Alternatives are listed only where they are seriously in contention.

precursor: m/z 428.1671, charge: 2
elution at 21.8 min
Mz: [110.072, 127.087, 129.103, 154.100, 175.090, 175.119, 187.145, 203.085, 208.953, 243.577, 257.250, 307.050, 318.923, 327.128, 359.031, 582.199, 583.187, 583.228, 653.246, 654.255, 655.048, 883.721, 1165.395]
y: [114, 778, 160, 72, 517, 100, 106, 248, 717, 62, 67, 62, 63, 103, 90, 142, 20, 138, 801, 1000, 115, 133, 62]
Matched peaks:
mz,ion
175.119,y1 +R
653.246,y5
327.128,y5^2+
203.085,b2 +AM
175.090,a2
Match: AMAC[Carbamidomethyl]C[Carbamidomethyl]SR
How sure: low
Precursor neutral mass: 854.320 Da

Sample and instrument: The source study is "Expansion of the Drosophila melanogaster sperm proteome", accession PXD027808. The origin of the sample is Drosophila melanogaster. Protease used: trypsin. Tandem mass spectra were obtained on Q Exactive.